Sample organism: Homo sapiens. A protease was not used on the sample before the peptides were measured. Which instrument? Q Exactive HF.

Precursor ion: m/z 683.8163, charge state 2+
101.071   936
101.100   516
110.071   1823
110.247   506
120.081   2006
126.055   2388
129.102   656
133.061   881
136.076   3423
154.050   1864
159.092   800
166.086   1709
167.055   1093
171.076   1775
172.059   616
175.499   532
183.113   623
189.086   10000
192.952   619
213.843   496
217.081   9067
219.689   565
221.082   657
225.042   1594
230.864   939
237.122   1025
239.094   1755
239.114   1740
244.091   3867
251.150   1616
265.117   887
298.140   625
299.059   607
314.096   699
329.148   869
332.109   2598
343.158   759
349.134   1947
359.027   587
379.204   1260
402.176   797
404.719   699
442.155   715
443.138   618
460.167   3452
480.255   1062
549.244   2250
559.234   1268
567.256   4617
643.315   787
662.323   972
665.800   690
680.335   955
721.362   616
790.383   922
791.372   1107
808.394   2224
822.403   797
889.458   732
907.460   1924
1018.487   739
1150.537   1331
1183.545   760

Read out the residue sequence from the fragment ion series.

The precursor m/z of 683.8163 at charge 2+ translates to a neutral mass of 1365.618 Da.

y series read C-terminus first; origin at water plus a proton (19.018):
y1 166.086: +147.068 = F
y2 329.148: +163.062 = Y
y4 567.256: +238.108 = a gap, perhaps H + T
y5 680.335: +113.079 = L/I
y6 808.394: +128.059 = Q
y7 907.460: +99.066 = V
y9 1150.537: +243.077 = a gap, perhaps D + Q, or E + N
From the end of the y ladder to the whole peptide (MH+): 216.09 = a gap, perhaps C + L/I, or D + T, or E + S

b series, N-terminal residue first, counted from a proton (1.007):
b2 217.081: +216.074 = a gap, perhaps C + L/I, or D + T, or E + S
b3 332.109: +115.028 = D
b4 460.167: +128.058 = Q
b5 559.234: +99.067 = V

The steps fix {216.074}DQVQL{238.108}YF, where a mass stands for residues that they leave open. L is written for L/I.

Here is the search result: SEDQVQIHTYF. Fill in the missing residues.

Gap 216.074 -> SE (216.075)
Gap 238.108 -> HT (238.107)
The peptide's calculated mass is 1365.620 Da.

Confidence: 0.99
Peak labels: 166.086 y1, 329.148 y2, 567.256 y4, 680.335 y5, 808.394 y6, 907.460 y7, 1150.537 y9, 217.081 b2, 332.109 b3, 460.167 b4, 559.234 b5, 549.244 y4-H2O, 662.323 y5-H2O, 790.383 y6-H2O, 791.372 y6-NH3, 889.458 y7-H2O, 1018.487 y8-NH3, 314.096 b3-H2O, 442.155 b4-H2O, 443.138 b4-NH3, 1183.545 b10-H2O, 189.086 a2, 237.122 TY-CO internal, 239.114 HT internal, 244.091 DQ internal, 251.150 IH internal, 265.117 TY internal, 343.158 DQV internal, 379.204 QIH internal, 402.176 HTY internal, 480.255 QIHT internal, 101.071 imm(Q), 110.071 imm(H), 120.081 imm(F), 136.076 imm(Y)